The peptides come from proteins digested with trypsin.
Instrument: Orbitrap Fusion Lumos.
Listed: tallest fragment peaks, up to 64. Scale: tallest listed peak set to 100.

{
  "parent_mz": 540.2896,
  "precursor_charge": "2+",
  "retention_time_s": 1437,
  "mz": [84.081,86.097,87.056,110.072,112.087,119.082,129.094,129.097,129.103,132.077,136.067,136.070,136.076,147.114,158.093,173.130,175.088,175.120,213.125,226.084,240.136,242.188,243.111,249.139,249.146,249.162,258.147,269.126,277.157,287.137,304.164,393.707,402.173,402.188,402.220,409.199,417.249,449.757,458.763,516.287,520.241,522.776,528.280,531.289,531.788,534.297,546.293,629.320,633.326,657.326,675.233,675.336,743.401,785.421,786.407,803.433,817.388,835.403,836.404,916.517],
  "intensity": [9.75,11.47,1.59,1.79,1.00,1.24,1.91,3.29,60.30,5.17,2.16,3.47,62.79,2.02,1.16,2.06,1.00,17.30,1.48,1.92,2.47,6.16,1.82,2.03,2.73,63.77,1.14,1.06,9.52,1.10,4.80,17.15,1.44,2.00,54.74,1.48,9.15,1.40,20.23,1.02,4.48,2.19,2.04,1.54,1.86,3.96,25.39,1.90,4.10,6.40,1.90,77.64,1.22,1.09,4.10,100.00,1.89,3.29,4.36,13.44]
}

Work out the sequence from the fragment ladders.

The precursor, m/z 540.2896 with charge state 2+, has neutral mass 1078.565 Da.

y ladder, starting at 19.018 for water plus a proton, read from the C-terminus:
y1 175.120: +156.102 = R
y2 304.164: +129.044 = E
y3 417.249: +113.085 = L/I
y4 546.293: +129.044 = E
y5 675.336: +129.043 = E
y6 803.433: +128.097 = K
y7 916.517: +113.084 = L/I
Last y ion to whole peptide (MH+): 163.05 = Y

From a start of one proton (1.007), the b ions read from the N-terminal end:
b2 277.157: +276.150 = a gap that fits L/I + Y (order open)
b4 534.297: +257.140 = a gap that fits E + K, or R + T (order open)

It matches YLKEELER, which is 1078.566 Da by calculation. The steps do not tell L from I, so the letters chosen there are not shown by the ladders.

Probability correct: 99%
Peak labels: 84.081 imm(K-NH3), 86.097 imm(L/I), 112.087 imm(R-NH3), 136.076 imm(Y), 158.093 y_1-NH3, 175.120 y_1, 240.136 internal KE-H2O, 242.188 internal LK, 249.162 a_2, 258.147 internal KE, 277.157 b_2, 287.137 y_2-NH3, 304.164 y_2, 393.707 y_6-NH3²⁺, 402.220 y_6²⁺, 417.249 y_3, 449.757 y_7-H2O²⁺, 458.763 y_7²⁺, 516.287 b_4-H2O, 528.280 y_4-H2O, 531.289 prec-H2O²⁺, 531.788 prec-H2O²⁺ iso1, 534.297 b_4, 546.293 y_4, 657.326 y_5-H2O, 675.336 y_5, 785.421 y_6-H2O, 786.407 y_6-NH3, 803.433 y_6, 916.517 y_7